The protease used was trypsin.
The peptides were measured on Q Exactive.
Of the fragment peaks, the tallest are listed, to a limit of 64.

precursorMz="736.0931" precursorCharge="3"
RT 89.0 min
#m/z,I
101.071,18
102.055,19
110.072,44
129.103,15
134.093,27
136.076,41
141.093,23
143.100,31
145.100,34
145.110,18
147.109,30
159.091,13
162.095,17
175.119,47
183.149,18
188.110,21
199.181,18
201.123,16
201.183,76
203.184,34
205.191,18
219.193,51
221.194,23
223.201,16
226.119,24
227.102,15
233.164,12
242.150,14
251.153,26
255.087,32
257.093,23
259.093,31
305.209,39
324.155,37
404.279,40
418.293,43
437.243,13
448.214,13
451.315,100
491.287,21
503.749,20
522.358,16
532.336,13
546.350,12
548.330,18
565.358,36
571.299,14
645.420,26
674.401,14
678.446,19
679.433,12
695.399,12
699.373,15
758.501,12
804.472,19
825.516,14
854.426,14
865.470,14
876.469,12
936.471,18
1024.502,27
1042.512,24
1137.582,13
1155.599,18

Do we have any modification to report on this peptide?
Yes, an iTRAQ 8-plex tag on the N-terminus and an iTRAQ 8-plex tag on K13.

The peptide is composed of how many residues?
It has 13 residues.

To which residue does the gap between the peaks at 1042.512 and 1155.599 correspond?
The gap equals 113.087 and corresponds to leucine or isoleucine (L/I), which has a residue mass of 113.084.

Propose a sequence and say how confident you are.
(itraq8)-WFTDTSIILFLNK(itraq8)
Conf.: 99%

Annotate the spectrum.
immonium W = 159.091; whole tag = 305.209; y1+ = 451.315; b1+ = 491.287; y2-NH3+ = 548.330; y2+ = 565.358; y3+ = 678.446; y4+ = 825.516; b4+ = 854.426; b6-H2O+ = 1024.502; b6+ = 1042.512; b7-H2O+ = 1137.582; b7+ = 1155.599

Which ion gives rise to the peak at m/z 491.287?
m/z 491.287 is b1+: the first residue (W), charge 1+.

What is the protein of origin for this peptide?
Guanine nucleotide-binding protein G(i) subunit alpha-1 (GNAI1, P63096), residues 258 to 270; the same sequence is also encoded elsewhere (other genes: 2).

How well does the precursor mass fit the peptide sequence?
-3.8 ppm, based on a calculated m/z of 736.0959.